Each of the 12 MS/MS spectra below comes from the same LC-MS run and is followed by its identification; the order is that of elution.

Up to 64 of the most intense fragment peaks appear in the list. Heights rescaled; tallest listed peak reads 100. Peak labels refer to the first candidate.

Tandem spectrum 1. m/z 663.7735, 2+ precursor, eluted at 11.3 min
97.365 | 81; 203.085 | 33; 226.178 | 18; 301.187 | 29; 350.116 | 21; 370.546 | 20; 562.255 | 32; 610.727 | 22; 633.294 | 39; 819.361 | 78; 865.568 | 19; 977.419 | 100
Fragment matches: 203.085 = b2, 350.116 = b3, 562.255 = y5, 633.294 = y6, 819.361 = y8, 977.419 = y10
Peptide: AMM(ox)GTGEASGENR (very likely)
Mods: oxidation on M3
Calculated mass: 1325.5340 Da
Order taken from the database: A1-M2, G4-T5, G6-E7, S9-R13

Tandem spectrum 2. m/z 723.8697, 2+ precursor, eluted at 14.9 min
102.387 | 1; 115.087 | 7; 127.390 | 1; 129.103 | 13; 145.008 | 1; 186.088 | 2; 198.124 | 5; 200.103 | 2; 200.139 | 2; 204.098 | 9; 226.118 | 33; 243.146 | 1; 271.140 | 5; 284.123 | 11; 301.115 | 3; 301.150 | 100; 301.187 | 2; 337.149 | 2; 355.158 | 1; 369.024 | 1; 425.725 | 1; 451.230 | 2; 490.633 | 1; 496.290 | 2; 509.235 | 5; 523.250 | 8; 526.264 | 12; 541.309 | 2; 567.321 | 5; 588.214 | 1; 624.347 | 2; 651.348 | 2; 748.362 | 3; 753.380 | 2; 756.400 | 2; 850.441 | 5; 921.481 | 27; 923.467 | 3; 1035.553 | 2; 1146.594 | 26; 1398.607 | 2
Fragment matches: 186.088 = y2-H2O, 198.124 = PQ-CO internal, 200.103 = b3, 200.139 = AK internal, 204.098 = y2, 226.118 = PQ internal, 243.146 = a4, 271.140 = b4, 284.123 = y3-NH3, 301.150 = y3, 425.725 = b10++, 451.230 = PQPQ internal, 496.290 = b6, 509.235 = y5-NH3, 523.250 = PAPDAA internal, 526.264 = y5, 567.321 = b7, 850.441 = b10, 921.481 = b11, 1146.594 = b13
Peptide: AGAAKPAPDAAPQPQG (near certain)
Mods: none
Calculated mass: 1445.7263 Da
Order taken from the database: A1-A3, K5-P6, P8-A10, P12-Q13, Q15-G16

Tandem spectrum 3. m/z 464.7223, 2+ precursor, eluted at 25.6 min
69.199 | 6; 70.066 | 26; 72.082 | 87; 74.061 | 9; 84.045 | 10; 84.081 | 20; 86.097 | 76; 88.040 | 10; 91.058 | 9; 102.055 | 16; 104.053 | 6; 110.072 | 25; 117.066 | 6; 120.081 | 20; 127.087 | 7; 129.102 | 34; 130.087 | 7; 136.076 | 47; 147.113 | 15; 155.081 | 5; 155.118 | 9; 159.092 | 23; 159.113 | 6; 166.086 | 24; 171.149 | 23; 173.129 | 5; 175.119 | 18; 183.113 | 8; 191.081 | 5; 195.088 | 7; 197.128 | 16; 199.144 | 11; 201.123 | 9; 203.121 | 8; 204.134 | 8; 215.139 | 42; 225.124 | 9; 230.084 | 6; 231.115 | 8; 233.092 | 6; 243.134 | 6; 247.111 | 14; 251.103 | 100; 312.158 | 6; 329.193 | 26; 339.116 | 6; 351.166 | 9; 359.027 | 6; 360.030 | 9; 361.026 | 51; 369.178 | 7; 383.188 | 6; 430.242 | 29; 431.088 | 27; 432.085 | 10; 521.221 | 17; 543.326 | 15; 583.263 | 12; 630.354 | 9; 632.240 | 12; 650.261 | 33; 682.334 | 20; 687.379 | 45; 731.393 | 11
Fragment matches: 72.082 = imm. V, 104.053 = imm. M, 136.076 = imm. Y, 175.119 = y1, 183.113 = b2-CH4SO, 247.111 = b2, 583.263 = y5, 682.334 = y6
Peptide: VM(ox)VMYGGR (very likely)
Mods: oxidation on M2
Calculated mass: 927.4306 Da
Order taken from the database: V1-M2, M4-G7
Probable second peptide in the scan: ELGSITPGR, 2+, precursor 465.26. Ions: 243.134 = b2, 329.193 = y3, 430.242 = y4, 543.326 = y5, 630.354 = y6, 687.379 = y7

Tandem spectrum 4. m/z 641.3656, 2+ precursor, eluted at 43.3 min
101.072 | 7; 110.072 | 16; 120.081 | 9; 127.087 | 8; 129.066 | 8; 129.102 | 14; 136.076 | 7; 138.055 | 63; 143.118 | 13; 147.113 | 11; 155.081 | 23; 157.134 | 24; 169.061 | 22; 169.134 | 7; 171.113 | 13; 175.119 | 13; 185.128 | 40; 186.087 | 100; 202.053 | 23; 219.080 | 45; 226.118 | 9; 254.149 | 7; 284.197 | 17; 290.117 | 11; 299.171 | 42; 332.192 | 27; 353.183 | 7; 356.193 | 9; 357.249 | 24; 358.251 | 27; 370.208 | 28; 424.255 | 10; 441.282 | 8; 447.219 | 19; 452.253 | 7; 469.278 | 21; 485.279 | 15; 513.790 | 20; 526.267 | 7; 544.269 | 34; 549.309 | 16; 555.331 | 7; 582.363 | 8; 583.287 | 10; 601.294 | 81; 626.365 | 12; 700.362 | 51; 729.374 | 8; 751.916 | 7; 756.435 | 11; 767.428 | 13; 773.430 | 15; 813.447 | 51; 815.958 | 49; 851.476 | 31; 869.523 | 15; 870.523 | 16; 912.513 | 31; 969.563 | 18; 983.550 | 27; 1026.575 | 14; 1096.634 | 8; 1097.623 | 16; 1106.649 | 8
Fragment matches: 110.072 = imm. H, 120.081 = imm. F, 129.102 = y1-H2O, 147.113 = y1, 157.134 = a2, 185.128 = b2, 452.253 = b10-H2O++, 485.279 = y9++, 513.790 = y10++, 549.309 = y11++, 555.331 = y5, 626.365 = y6, 773.430 = y7, 969.563 = y9, 1026.575 = y10, 1097.623 = y11
Peptide: LAAGPVFAHGITK (very likely)
Mods: none
Calculated mass: 1280.7241 Da
Order taken from the database: L1-A2, P5-V6, H9-T12

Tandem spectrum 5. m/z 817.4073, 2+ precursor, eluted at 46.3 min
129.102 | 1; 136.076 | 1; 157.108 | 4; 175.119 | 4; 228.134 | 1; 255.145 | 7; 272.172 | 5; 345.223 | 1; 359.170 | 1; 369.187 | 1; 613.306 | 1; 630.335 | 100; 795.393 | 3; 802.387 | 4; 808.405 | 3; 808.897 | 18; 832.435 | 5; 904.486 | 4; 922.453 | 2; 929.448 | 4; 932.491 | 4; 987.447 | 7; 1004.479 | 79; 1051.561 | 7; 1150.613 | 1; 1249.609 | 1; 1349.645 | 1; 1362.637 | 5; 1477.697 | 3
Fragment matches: 157.108 = y1-H2O, 175.119 = y1, 255.145 = y2-NH3, 272.172 = y2, 359.170 = PFN internal, 369.187 = y3-NH3, 613.306 = y5-NH3, 630.335 = y5, 802.387 = y7, 808.405 = precursor-H2O++, 808.897 = precursor-NH3++, 832.435 = b7, 987.447 = b9-NH3, 1004.479 = b9, 1349.645 = y12, 1362.637 = b12, 1477.697 = y13
Peptide: RQFATVEGDPFNPR (very likely)
Mods: none
Calculated mass: 1632.8009 Da
Order taken from the database: F3-E7, G8-D9, P10-N12

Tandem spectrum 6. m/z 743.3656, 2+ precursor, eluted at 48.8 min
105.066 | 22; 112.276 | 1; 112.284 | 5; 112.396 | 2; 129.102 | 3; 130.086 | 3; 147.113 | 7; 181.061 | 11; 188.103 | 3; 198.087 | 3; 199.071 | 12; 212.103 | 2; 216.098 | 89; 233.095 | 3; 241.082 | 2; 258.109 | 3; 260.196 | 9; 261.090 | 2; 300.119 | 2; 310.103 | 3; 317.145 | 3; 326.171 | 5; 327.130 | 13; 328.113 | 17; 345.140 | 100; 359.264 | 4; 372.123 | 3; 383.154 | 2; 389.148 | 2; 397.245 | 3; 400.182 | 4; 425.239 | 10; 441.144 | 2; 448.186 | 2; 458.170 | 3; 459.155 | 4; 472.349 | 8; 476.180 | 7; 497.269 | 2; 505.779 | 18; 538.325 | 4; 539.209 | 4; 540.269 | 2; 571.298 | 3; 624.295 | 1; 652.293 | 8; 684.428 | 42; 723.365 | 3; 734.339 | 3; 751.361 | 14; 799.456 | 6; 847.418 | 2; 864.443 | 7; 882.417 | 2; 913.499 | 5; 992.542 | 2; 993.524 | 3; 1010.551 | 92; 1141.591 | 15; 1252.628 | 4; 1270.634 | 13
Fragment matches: 129.102 = y1-H2O, 130.086 = y1-NH3, 147.113 = y1, 188.103 = a2, 198.087 = b2-H2O, 199.071 = b2-NH3, 212.103 = PN internal, 216.098 = b2, 233.095 = EM-CO internal, 258.109 = QE internal, 260.196 = y2, 261.090 = EM internal, 317.145 = a3, 326.171 = PDL internal, 327.130 = b3-H2O, 328.113 = b3-NH3, 345.140 = b3, 359.264 = y3, 389.148 = QEM internal, 425.239 = PDLV internal, 448.186 = a4, 458.170 = b4-H2O, 459.155 = b4-NH3, 472.349 = y4, 476.180 = b4, 497.269 = y9-NH3++, 505.779 = y9++, 538.325 = PDLVI internal, 539.209 = PNDPD internal, 571.298 = y10++, 652.293 = PNDPDL internal, 684.428 = y6, 799.456 = y7, 913.499 = y8, 992.542 = y9-H2O, 993.524 = y9-NH3, 1010.551 = y9, 1141.591 = y10, 1252.628 = y11-H2O, 1270.634 = y11
Peptide: SQEMPNDPDLVIK (near certain)
Mods: none
Calculated mass: 1484.7181 Da
Order taken from the database: S1-Q2, P8-D9

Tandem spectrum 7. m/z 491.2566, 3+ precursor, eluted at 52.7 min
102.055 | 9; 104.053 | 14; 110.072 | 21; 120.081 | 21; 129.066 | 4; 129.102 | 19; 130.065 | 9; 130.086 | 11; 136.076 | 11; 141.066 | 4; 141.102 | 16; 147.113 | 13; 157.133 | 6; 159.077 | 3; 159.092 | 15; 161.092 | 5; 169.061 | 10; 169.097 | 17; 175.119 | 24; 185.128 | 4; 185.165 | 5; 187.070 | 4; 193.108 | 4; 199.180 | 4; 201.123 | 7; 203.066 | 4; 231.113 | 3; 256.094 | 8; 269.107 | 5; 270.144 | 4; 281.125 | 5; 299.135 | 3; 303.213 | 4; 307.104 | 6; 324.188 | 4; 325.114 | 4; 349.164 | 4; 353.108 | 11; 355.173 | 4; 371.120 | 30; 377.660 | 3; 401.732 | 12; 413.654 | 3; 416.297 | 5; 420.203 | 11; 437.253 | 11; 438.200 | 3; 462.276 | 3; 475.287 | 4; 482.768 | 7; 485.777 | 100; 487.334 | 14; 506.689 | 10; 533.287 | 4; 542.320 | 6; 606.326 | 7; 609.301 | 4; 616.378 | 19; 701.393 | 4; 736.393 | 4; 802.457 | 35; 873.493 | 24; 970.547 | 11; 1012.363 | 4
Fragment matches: 102.055 = a1, 141.102 = PA-CO internal, 157.133 = AL-CO internal, 159.077 = a2, 159.092 = imm. W, 169.061 = b2-H2O, 169.097 = PA internal, 175.119 = y1, 185.128 = AL internal, 187.070 = b2, 203.066 = SD internal, 256.094 = b3-H2O, 303.213 = y2, 371.120 = b4-H2O, 401.732 = y6++, 416.297 = y3, 437.253 = y7++, 485.777 = y8++, 487.334 = y4, 542.320 = y9++, 616.378 = y5, 802.457 = y6, 873.493 = y7, 970.547 = y8
Peptide: EGSDLPAWEALKR (near certain)
Mods: none
Calculated mass: 1470.7467 Da
Order taken from the database: E1-G2, S3-D4

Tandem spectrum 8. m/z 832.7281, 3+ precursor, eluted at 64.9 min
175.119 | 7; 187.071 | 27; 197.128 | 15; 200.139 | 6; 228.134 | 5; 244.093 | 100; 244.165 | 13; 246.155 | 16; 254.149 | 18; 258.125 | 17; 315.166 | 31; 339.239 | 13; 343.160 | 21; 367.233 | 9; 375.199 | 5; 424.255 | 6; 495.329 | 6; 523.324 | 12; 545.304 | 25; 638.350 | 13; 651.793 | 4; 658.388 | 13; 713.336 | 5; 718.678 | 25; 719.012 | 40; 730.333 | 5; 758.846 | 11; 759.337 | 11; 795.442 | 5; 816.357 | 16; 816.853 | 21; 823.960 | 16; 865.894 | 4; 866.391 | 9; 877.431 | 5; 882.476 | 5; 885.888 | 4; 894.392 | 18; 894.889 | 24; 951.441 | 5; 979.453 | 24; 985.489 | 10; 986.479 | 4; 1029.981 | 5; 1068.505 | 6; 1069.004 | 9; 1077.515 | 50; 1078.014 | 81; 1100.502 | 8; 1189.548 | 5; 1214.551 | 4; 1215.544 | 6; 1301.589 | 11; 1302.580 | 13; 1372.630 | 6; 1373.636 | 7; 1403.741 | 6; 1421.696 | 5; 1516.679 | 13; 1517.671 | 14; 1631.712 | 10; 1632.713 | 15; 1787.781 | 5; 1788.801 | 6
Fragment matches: 175.119 = y1, 187.071 = b2, 197.128 = VP internal, 228.134 = AGV internal, 244.093 = b3, 246.155 = y2, 254.149 = GVP internal, 315.166 = a4, 343.160 = b4, 367.233 = PVGL internal, 375.199 = y3, 424.255 = PVGLG internal, 523.324 = PVGLGV internal, 545.304 = y5, 658.388 = y6, 730.333 = y14++, 758.846 = y15++, 795.442 = y7, 816.357 = y16++, 816.853 = y16++ M+1, 865.894 = y17++, 866.391 = y17++ M+1, 882.476 = y8, 885.888 = y18-NH3++, 979.453 = y20++, 985.489 = y9, 1068.505 = y22-H2O++, 1069.004 = y22-NH3++, 1077.515 = y22++, 1078.014 = y22++ M+1, 1214.551 = y11, 1215.544 = y11 M+1, 1301.589 = y12, 1372.630 = y13, 1373.636 = y13 M+1, 1516.679 = y15, 1517.671 = y15 M+1, 1631.712 = y16, 1632.713 = y16 M+1, 1787.781 = y18
Peptide: DAGVPVGLGVDGSASNDCSHLGLEAR (very likely)

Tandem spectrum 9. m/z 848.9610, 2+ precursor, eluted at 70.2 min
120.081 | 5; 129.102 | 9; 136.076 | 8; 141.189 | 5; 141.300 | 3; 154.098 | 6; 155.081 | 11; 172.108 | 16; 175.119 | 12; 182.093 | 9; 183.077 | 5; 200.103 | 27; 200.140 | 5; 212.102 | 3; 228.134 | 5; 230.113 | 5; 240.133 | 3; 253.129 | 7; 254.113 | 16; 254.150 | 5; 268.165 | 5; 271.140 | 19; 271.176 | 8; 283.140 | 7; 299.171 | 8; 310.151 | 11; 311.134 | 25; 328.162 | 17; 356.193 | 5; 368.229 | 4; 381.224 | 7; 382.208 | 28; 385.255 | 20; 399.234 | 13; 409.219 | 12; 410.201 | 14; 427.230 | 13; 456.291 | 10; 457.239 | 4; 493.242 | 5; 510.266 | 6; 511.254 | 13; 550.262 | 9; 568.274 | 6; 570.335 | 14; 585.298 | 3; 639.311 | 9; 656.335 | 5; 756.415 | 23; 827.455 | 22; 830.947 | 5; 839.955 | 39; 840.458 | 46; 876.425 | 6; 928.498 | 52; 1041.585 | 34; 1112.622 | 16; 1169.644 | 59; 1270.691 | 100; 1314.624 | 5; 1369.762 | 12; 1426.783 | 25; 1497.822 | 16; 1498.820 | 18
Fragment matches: 172.108 = a2, 175.119 = y1, 182.093 = b2-H2O, 183.077 = b2-NH3, 200.103 = b2, 212.102 = TGA-H2O internal, 228.134 = AGV internal, 230.113 = TGA internal, 253.129 = b3-H2O, 254.113 = b3-NH3, 271.140 = b3, 271.176 = y2-NH3, 283.140 = NAP internal, 299.171 = AAGV internal, 310.151 = b4-H2O, 311.134 = b4-NH3, 328.162 = b4, 368.229 = y3-NH3, 385.255 = y3, 399.234 = a5, 409.219 = b5-H2O, 410.201 = b5-NH3, 427.230 = b5, 456.291 = y4, 510.266 = b6-H2O, 511.254 = b6-NH3, 568.274 = b7-NH3, 570.335 = y5, 585.298 = b7, 639.311 = b8-NH3, 656.335 = b8, 756.415 = y6, 827.455 = y7, 839.955 = precursor-H2O++, 840.458 = precursor-H2O++ M+1, 928.498 = y8, 1041.585 = y9, 1112.622 = y10, 1169.644 = y11, 1270.691 = y12, 1369.762 = y13, 1426.783 = y14, 1497.822 = y15, 1498.820 = y15 M+1
Peptide: QAAGVTGAITAWNAPLR (near certain)
Mods: none
Calculated mass: 1695.9057 Da
Order taken from the database: Q1-A2, P15-L16

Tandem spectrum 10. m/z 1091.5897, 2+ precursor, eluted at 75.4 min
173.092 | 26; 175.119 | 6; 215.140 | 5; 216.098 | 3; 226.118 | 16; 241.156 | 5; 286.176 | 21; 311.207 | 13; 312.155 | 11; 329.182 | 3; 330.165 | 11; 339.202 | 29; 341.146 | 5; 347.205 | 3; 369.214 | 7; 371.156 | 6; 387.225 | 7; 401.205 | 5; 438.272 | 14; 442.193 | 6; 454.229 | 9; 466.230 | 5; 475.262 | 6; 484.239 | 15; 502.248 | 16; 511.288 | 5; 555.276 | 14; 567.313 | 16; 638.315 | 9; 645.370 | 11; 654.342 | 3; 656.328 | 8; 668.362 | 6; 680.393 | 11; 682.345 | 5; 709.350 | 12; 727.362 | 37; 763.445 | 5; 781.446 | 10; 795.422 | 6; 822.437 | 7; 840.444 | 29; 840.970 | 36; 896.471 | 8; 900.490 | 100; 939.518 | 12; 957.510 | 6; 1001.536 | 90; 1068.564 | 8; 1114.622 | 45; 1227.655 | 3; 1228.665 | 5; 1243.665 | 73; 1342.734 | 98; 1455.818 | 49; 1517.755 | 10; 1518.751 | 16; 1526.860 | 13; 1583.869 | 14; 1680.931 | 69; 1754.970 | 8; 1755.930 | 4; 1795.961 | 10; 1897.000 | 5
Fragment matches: 173.092 = b2, 175.119 = y1, 215.140 = LT internal, 216.098 = SAG internal, 226.118 = PGA internal, 286.176 = b3, 312.155 = LTD-H2O internal, 329.182 = SAGI internal, 330.165 = LTD internal, 339.202 = PGAI internal, 341.146 = DPGA internal, 347.205 = y3, 369.214 = b4-H2O, 371.156 = TDPG internal, 387.225 = b4, 401.205 = ALTD internal, 438.272 = PGAIV internal, 475.262 = y4, 484.239 = b5-H2O, 502.248 = b5, 567.313 = PGAIVE internal, 638.315 = b7-H2O, 645.370 = y6, 656.328 = b7, 709.350 = b8-H2O, 727.362 = b8, 822.437 = b9-H2O, 840.444 = b9, 840.970 = y17++, 900.490 = y9, 939.518 = b10, 1001.536 = y10, 1068.564 = b11, 1114.622 = y11, 1243.665 = y12, 1342.734 = y13, 1455.818 = y14, 1526.860 = y15, 1583.869 = y16, 1680.931 = y17, 1795.961 = y18, 1897.000 = y19
Peptide: TALTDPGAIVEITPSAGIQTAR (near certain)
Mods: none
Calculated mass: 2181.1641 Da
Order taken from the database: T1-A2, P14-A16, G17-I18, T20-A21

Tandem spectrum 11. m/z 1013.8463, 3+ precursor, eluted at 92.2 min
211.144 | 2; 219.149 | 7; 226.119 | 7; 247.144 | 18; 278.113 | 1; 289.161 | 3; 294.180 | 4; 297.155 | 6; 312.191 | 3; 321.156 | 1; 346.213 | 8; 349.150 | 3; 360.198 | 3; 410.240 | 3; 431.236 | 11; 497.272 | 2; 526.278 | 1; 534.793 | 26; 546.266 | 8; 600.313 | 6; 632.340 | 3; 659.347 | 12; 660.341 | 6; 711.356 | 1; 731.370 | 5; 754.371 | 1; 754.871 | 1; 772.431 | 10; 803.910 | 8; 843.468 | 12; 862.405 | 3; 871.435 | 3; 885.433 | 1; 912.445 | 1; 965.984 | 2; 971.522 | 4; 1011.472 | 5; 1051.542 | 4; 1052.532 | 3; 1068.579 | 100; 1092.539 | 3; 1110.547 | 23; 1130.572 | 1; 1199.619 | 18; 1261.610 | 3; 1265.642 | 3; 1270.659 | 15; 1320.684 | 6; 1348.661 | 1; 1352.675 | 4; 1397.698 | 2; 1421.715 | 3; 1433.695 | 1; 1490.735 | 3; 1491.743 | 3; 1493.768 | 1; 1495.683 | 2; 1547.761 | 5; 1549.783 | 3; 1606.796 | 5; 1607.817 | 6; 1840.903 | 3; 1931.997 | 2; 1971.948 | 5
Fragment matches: 211.144 = PL internal, 219.149 = a2, 226.119 = PQ internal, 247.144 = b2, 278.113 = GGY internal, 289.161 = y3, 294.180 = PLT-H2O internal, 297.155 = PQA internal, 312.191 = PLT internal, 346.213 = b3, 349.150 = AGGY internal, 360.198 = y4, 410.240 = PQAI internal, 431.236 = y5, 497.272 = PLTAGG internal, 526.278 = y11-NH3++, 534.793 = y11++, 546.266 = y6, 600.313 = y12++, 659.347 = y7, 772.431 = y8, 803.910 = b16++, 843.468 = y9, 885.433 = b17++, 912.445 = b18-NH3++, 971.522 = y10, 1011.472 = b9, 1051.542 = y11-NH3, 1068.579 = y11, 1092.539 = b10-H2O, 1110.547 = b10, 1199.619 = y12, 1270.659 = y13, 1320.684 = b12, 1421.715 = b13, 1490.735 = y15, 1491.743 = y15 M+1, 1547.761 = y16, 1549.783 = b15, 1606.796 = b16, 1840.903 = b18, 1971.948 = b19
Peptide: VFVYDSGDKVPLTAGGYAMPQAIIDAAGGR (near certain)
Mods: none
Calculated mass: 3038.5172 Da
Order taken from the database: V1-F2, Y4-K9, P11-L12, G28-R30

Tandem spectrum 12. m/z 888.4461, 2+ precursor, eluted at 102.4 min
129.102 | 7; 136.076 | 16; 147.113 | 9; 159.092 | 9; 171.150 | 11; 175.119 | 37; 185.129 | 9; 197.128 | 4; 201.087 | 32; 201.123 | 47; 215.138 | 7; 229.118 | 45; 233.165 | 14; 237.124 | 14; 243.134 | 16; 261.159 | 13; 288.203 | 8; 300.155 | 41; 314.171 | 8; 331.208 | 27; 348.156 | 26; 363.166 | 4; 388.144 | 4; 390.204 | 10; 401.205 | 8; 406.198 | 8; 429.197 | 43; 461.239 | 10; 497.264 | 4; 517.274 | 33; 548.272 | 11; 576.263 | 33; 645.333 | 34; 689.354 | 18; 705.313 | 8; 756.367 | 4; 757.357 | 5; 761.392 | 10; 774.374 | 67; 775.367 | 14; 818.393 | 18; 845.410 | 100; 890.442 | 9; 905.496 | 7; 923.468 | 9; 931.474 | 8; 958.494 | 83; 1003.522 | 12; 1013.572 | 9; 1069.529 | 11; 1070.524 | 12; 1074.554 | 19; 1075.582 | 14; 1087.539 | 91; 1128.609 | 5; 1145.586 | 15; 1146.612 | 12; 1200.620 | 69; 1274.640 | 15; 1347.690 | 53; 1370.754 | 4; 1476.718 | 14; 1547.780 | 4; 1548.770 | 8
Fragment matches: 175.119 = y1, 185.129 = IA internal, 201.087 = AE internal, 201.123 = a2, 215.138 = LE-CO internal, 229.118 = b2, 233.165 = FL-CO internal, 243.134 = LE internal, 261.159 = FL internal, 300.155 = b3, 314.171 = IAE internal, 331.208 = y3, 348.156 = AEF internal, 390.204 = EFL internal, 401.205 = a4, 429.197 = b4, 461.239 = IAEF internal, 517.274 = y5, 548.272 = a5, 576.263 = b5, 645.333 = y6, 689.354 = b6, 756.367 = y7-H2O, 774.374 = y7, 818.393 = b7, 845.410 = y8, 931.474 = b8, 958.494 = y9, 1069.529 = y10-H2O, 1070.524 = y10-H2O M+1, 1087.539 = y10, 1200.620 = y11, 1347.690 = y12, 1476.718 = y13, 1547.780 = y14
Peptide: DIAEFLELAEQGEGVR (near certain)
Mods: none
Calculated mass: 1774.8737 Da
Order taken from the database: D1-I2, G12-E13, G14-V15

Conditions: Species: Paracoccus denitrificans SD1. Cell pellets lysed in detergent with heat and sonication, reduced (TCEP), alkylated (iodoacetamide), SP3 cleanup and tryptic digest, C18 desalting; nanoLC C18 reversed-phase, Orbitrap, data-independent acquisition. Sample details: material: cells. The enzyme used for digestion was trypsin. Recorded with HCD fragmentation (instrument: Orbitrap Exploris 480).